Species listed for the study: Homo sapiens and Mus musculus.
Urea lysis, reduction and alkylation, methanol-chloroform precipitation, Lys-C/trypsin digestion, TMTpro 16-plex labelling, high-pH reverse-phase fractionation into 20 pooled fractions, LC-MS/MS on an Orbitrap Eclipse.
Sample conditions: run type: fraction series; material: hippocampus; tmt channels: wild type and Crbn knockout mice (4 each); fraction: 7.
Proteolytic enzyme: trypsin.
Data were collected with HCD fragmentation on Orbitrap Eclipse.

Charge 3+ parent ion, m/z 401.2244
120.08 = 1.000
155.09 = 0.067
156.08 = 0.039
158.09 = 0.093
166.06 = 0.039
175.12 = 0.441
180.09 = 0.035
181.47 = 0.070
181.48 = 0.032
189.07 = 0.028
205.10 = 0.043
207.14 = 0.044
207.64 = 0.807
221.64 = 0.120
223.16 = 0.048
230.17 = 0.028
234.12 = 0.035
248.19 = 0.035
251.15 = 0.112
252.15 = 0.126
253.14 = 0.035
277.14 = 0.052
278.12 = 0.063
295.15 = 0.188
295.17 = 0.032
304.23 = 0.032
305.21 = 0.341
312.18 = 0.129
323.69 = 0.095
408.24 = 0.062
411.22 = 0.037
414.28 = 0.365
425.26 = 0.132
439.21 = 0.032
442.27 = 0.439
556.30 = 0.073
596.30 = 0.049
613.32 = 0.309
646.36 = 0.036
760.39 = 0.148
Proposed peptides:
  (+304.21)-HFGMLHR	99%
Modified residues: a TMTpro tag on the N-terminus; Monoisotopic mass: 1200.6511 Da; Explained intensity: 73%; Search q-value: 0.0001; From protein: Hsp90 co-chaperone Cdc37 (Cdc37, Q61081); Position in protein: 162-168; Precursor neutral mass: 1200.651 Da
Annotated peaks:
120.08,imm. F
175.12,y1
442.27,b1
414.28,a1
305.21,intact tag
613.32,y5
295.15,y2-NH3
760.39,y6
425.26,y3
312.18,y2
221.64,b1^2
251.15,internal LH
323.69,b3^2
158.09,y1-NH3
556.30,y4
408.24,y3-NH3
596.30,y5-NH3
223.16,internal LH-CO
205.10,internal FG
646.36,b3
439.21,internal GMLH
295.17,b2^2
189.07,internal GM